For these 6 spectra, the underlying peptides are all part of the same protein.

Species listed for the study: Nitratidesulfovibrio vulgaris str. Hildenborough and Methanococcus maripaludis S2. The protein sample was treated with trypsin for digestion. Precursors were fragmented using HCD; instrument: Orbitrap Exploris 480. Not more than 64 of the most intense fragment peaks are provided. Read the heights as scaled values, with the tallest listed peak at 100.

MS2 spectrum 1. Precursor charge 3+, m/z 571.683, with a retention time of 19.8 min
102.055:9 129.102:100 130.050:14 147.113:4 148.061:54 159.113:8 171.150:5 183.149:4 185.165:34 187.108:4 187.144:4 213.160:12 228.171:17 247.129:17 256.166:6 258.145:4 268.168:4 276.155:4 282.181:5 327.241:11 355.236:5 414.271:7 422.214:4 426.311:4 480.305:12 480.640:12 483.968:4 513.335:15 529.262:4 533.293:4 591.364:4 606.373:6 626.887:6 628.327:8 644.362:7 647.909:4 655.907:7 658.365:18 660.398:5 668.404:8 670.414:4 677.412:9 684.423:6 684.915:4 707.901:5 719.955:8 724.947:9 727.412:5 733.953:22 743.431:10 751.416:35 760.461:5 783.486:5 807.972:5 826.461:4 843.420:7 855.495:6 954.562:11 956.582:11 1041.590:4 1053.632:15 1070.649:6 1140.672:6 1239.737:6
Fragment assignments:
m/z 148.061: y1
m/z 247.129: y2
m/z 660.398: y6
m/z 644.362: y12++
m/z 743.431: y14++
m/z 228.171: b2
m/z 327.241: b3
m/z 426.311: b4
m/z 855.495: b8
m/z 954.562: b9
m/z 1053.632: b10
m/z 591.364: b11++
m/z 626.887: b12++
m/z 677.412: b13++
m/z 733.953: b14++
m/z 783.486: b15++
m/z 130.050: y1-H2O
m/z 668.404: b13-H2O++
m/z 724.947: b14-H2O++
m/z 414.271: int KATL
m/z 102.055: immonium E
Putative peptide: VKVVKEGDVVKATLVE
Assignment confidence: fairly high, 90%
Other contenders: -

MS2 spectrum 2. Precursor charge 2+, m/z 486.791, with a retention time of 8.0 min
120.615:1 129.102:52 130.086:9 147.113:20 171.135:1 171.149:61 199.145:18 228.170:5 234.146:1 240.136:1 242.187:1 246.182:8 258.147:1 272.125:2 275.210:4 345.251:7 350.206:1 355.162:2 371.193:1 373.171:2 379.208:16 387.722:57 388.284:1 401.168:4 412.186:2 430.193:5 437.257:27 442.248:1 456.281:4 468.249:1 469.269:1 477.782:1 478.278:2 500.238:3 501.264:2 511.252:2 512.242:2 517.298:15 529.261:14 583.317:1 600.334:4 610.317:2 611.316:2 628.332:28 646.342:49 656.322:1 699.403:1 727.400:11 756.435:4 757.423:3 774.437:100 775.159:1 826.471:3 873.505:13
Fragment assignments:
m/z 147.113: y1
m/z 246.182: y2
m/z 345.251: y3
m/z 517.298: y5
m/z 646.342: y6
m/z 774.437: y7
m/z 387.722: y7++
m/z 873.505: y8
m/z 437.257: y8++
m/z 199.145: b2
m/z 456.281: b4
m/z 628.332: b6
m/z 727.400: b7
m/z 826.471: b8
m/z 129.102: y1-H2O
m/z 130.086: y1-NH3
m/z 228.170: y2-H2O
m/z 379.208: y7-NH3++
m/z 610.317: b6-H2O
m/z 171.149: a2
m/z 600.334: a6
m/z 699.403: a7
m/z 477.782: parent-H2O++
m/z 478.278: parent-NH3++
m/z 240.136: int KE-H2O
m/z 258.147: int KE
m/z 272.125: int GDV
m/z 371.193: int GDVV
m/z 401.168: int EGDV
m/z 430.193: int KEGD
Putative peptide: VVKEGDVVK
Assignment confidence: high, 99%
Other contenders: -

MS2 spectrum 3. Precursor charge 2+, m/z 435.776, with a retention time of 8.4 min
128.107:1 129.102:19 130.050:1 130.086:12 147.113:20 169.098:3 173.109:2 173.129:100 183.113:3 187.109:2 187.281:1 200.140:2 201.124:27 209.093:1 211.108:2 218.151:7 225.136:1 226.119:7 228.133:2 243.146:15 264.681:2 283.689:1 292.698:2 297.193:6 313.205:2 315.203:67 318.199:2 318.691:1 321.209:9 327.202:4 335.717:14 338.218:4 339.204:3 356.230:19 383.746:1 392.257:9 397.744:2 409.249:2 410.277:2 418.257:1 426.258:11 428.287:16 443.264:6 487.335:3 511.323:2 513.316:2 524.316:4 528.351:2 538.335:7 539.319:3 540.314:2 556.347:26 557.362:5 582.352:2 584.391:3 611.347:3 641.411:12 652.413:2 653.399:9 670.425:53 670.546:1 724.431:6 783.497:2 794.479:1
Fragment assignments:
m/z 147.113: y1
m/z 218.151: y2
m/z 315.203: y3
m/z 428.287: y4
m/z 670.425: y6
m/z 335.717: y6++
m/z 392.257: y7++
m/z 201.124: b2
m/z 443.264: b4
m/z 556.347: b5
m/z 653.399: b6
m/z 327.202: b6++
m/z 724.431: b7
m/z 129.102: y1-H2O
m/z 130.086: y1-NH3
m/z 200.140: y2-H2O
m/z 297.193: y3-H2O
m/z 410.277: y4-H2O
m/z 383.746: y7-NH3++
m/z 183.113: b2-H2O
m/z 538.335: b5-H2O
m/z 539.319: b5-NH3
m/z 318.199: b6-H2O++
m/z 318.691: b6-NH3++
m/z 173.129: a2
m/z 528.351: a5
m/z 169.098: int PA
m/z 228.133: int LN
m/z 243.146: int NK
m/z 356.230: int LNK
Putative peptide: SLNKIPAK
Assignment confidence: high, 99%
Other contenders: -

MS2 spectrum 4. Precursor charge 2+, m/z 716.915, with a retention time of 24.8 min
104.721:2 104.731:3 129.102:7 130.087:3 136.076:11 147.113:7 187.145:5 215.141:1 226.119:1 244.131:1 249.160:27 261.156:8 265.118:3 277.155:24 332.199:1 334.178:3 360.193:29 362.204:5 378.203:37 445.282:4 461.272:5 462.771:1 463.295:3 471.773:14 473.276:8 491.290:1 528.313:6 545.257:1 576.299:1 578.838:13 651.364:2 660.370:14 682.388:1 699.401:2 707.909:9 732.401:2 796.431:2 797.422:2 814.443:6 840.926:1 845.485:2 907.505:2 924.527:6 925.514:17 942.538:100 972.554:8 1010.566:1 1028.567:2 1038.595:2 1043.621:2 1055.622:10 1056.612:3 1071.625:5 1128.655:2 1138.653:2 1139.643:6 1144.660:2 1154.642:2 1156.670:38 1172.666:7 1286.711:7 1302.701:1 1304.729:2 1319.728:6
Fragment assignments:
m/z 147.113: y1
m/z 261.156: y2
m/z 362.204: y3
m/z 461.272: y4
m/z 576.299: y5
m/z 732.401: y6
m/z 845.485: y7
m/z 942.538: y8
m/z 471.773: y8++
m/z 1055.622: y9
m/z 528.313: y9++
m/z 1156.670: y10
m/z 578.838: y10++
m/z 1319.728: y11
m/z 660.370: y11++
m/z 277.155: b2
m/z 378.203: b3
m/z 491.290: b4
m/z 972.554: b8
m/z 1071.625: b9
m/z 1172.666: b10
m/z 1286.711: b11
m/z 129.102: y1-H2O
m/z 130.087: y1-NH3
m/z 244.131: y2-NH3
m/z 924.527: y8-H2O
m/z 925.514: y8-NH3
m/z 462.771: y8-H2O++
m/z 1038.595: y9-NH3
m/z 1138.653: y10-H2O
m/z 1139.643: y10-NH3
m/z 1302.701: y11-NH3
m/z 651.364: y11-H2O++
m/z 360.193: b3-H2O
m/z 473.276: b4-H2O
m/z 249.160: a2
m/z 463.295: a4
m/z 1043.621: a9
m/z 707.909: parent-H2O++
m/z 187.145: int TI-CO
m/z 215.141: int TI
m/z 265.118: int YT
m/z 682.388: int PLRDVT
m/z 136.076: immonium Y
Putative peptide: IYTIPLRDVTNK
Assignment confidence: high, 99%
Other contenders: -

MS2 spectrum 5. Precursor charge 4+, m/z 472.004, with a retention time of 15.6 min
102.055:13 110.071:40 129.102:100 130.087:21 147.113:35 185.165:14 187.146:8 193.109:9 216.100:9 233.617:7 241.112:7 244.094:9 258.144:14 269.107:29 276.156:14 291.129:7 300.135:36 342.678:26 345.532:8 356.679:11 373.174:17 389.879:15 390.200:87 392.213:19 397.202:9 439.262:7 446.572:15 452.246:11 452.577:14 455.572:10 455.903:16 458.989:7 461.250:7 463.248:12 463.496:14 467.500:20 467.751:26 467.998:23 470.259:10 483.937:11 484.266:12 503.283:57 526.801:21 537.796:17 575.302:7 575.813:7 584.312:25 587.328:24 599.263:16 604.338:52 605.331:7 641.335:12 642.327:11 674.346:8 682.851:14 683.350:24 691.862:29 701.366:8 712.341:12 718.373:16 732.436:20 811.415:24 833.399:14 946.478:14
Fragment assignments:
m/z 147.113: y1
m/z 276.156: y2
m/z 390.200: y3
m/z 503.283: y4
m/z 604.338: y5
m/z 718.373: y6
m/z 833.399: y7
m/z 946.478: y8
m/z 537.796: y9++
m/z 587.328: y10++
m/z 269.107: b2
m/z 397.202: b3
m/z 599.263: b5
m/z 300.135: b5++
m/z 712.341: b6
m/z 356.679: b6++
m/z 811.415: b7
m/z 470.259: b8++
m/z 526.801: b9++
m/z 584.312: b10++
m/z 389.879: b10+++
m/z 641.335: b11++
m/z 691.862: b12++
m/z 129.102: y1-H2O
m/z 130.087: y1-NH3
m/z 258.144: y2-H2O
m/z 373.174: y3-NH3
m/z 233.617: b4-H2O++
m/z 291.129: b5-H2O++
m/z 461.250: b8-H2O++
m/z 682.851: b12-H2O++
m/z 683.350: b12-NH3++
m/z 241.112: a2
m/z 467.500: parent-H2O++++
m/z 467.751: parent-NH3++++
m/z 216.100: int NT
m/z 244.094: int NE
m/z 102.055: immonium E
m/z 110.071: immonium H
m/z 467.998: parent-NH3++++ 13C
Putative peptide: HMKSDIVKLDNTINEK
Assignment confidence: high, 99%
Other contenders: -

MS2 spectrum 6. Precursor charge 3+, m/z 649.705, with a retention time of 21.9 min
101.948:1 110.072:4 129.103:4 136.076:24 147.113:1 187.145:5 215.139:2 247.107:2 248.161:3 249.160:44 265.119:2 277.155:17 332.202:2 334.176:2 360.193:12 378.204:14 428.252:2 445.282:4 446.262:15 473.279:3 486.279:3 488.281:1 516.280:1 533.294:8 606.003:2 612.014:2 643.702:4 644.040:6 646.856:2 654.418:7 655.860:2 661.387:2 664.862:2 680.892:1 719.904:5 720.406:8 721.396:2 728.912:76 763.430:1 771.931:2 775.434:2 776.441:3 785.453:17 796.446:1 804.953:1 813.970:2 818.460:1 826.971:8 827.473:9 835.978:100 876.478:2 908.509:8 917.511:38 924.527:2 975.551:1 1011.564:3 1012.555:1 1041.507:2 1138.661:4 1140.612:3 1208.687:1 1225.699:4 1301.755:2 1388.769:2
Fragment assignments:
m/z 147.113: y1
m/z 248.161: y2
m/z 446.262: y4
m/z 533.294: y5
m/z 661.387: y6
m/z 775.434: y7
m/z 876.478: y8
m/z 975.551: y9
m/z 488.281: y9++
m/z 728.912: y13++
m/z 785.453: y14++
m/z 835.978: y15++
m/z 917.511: y16++
m/z 277.155: b2
m/z 378.204: b3
m/z 129.103: y1-H2O
m/z 428.252: y4-H2O
m/z 719.904: y13-H2O++
m/z 720.406: y13-NH3++
m/z 776.441: y14-H2O++
m/z 826.971: y15-H2O++
m/z 827.473: y15-NH3++
m/z 908.509: y16-H2O++
m/z 360.193: b3-H2O
m/z 473.279: b4-H2O
m/z 249.160: a2
m/z 643.702: parent-H2O+++
m/z 187.145: int TI-CO
m/z 215.139: int TI
m/z 247.107: int YT-H2O
m/z 265.119: int YT
m/z 136.076: immonium Y
m/z 644.040: parent-H2O+++ 13C
Putative peptide: IYTIPLRDVTNKSPTTK
Assignment confidence: high, 99%
Other contenders: -

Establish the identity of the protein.
Large ribosomal subunit protein eL31 (rpl31e, Q6M155, Methanococcus maripaludis).

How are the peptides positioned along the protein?
IYTIPLRDVTNK (6-17), IYTIPLRDVTNKSPTTK (6-22), HMKSDIVKLDNTINEK (38-53), SLNKIPAK (58-65), VKVVKEGDVVKATLVE (68-83), VVKEGDVVK (70-78).

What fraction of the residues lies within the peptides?
57 of the 83 residues, or 69%.